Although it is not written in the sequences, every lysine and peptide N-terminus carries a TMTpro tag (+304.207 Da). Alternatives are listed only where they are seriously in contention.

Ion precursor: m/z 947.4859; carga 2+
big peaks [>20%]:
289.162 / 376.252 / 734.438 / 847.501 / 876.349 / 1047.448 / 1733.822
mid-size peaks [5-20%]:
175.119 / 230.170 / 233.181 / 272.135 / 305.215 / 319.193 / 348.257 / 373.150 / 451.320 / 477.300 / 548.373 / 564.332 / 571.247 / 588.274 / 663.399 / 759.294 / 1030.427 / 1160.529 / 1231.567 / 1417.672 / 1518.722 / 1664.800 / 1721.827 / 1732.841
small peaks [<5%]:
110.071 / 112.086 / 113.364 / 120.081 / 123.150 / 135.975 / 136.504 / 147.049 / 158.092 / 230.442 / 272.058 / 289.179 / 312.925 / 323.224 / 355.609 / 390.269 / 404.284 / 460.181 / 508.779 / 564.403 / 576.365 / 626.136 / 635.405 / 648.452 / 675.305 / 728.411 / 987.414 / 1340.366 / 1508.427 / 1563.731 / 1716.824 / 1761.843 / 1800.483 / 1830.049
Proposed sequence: ATSVALPGW(diox)SPSDNR
Confidence: highly likely, 85%
Lower-ranked matches: n/a
Modifications: dioxidation on W9
Formula: C75[13C]7H129N21[15N]2O28
Precursor error: +1.0 ppm
Intensity explained: 52%
Bonds covered: 10 of 14
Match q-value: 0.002
Species: Mus musculus
Residues the ladder does not order: P7-W9, P11-D13
Fragment assignments:
  175.119 y1+ +R
  289.162 y2+ +N
  588.274 y5+ +PSD
  675.305 y6+ +S
  1047.448 y9+ +PGW(diox)
  1160.529 y10+ +L
  1231.567 y11+ +A
  1417.672 y13+ +SV
  1518.722 y14+ +T
  376.252 b1+ +A
  477.300 b2+ +T
  564.332 b3+ +S
  663.399 b4+ +V
  734.438 b5+ +A
  158.092 y1-NH3+
  272.135 y2-NH3+
  571.247 y5-NH3+
  876.349 y7-NH3+
  1030.427 y9-NH3+
  348.257 a1+
  635.405 a4+
  373.150 internal PGW(diox)
  460.181 internal PGW(diox)S
  112.086 imm R-NH3
  305.215 cleaved tag

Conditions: Organism(s): Mus musculus. Conditions of this sample: strain: C57BL/6J; genotype: wild type; mixed in run: ages 6, 15, 24 and 30 months. Peptides were generated by digestion with trypsin. Instrument: Orbitrap Fusion Lumos.